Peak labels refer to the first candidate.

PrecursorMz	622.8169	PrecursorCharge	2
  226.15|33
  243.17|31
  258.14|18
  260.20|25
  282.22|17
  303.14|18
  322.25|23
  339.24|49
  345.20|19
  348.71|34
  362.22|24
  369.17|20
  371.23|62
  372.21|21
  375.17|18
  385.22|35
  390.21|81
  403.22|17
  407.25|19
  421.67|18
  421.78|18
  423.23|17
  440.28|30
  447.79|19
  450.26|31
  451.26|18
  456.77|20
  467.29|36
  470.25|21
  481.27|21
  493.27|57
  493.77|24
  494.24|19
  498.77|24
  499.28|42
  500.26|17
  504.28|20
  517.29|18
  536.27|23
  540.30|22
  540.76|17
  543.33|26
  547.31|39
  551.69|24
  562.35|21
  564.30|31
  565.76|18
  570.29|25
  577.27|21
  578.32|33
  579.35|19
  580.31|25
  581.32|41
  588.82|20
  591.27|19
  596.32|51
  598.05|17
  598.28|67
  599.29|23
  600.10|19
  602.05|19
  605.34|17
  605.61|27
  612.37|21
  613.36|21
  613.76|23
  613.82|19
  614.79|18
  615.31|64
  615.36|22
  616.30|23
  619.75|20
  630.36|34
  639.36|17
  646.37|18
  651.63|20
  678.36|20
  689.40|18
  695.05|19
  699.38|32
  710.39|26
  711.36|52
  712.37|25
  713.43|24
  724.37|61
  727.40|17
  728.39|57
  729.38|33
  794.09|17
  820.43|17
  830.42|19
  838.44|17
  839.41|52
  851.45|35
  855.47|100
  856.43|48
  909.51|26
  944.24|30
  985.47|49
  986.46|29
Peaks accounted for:
260.20 → y2 +QL
517.29 → y4 +QE
630.36 → y5 +L
855.47 → y7 +PQ
390.21 → b4
615.31 → b6 +PQ
728.39 → b7 +L
985.47 → b9 +QE
612.37 → y5-H2O
258.14 → b3-H2O
470.25 → b5-NH3
710.39 → b7-H2O
362.22 → a4
838.44 → b8-H2O or y7-NH3
613.76 → prec-H2O++
729.38 → b7 isotope
986.46 → b9 isotope
Peptide candidates: {"FAGNPQLQEQL": "almost certain, 99%"}
Theoretical neutral mass: 1243.6197 Da
Mass error: -0.4 ppm
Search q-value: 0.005
Protein match: Ubiquilin-4 (UBQLN4, Q9NRR5)
Species: Homo sapiens
Residues whose order the peaks leave open: F1-N4, P5-Q6, Q8-E9, Q10-L11

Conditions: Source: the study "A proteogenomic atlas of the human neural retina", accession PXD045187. Sample organism: Homo sapiens. Experimental condition: material: neural retina; clinical group: healthy (no visual impairment). Cleavage enzyme: chymotrypsin. Instrument for these spectra: timsTOF Pro 2. Low-resolution MS/MS; allow 0.5 m/z on fragment masses.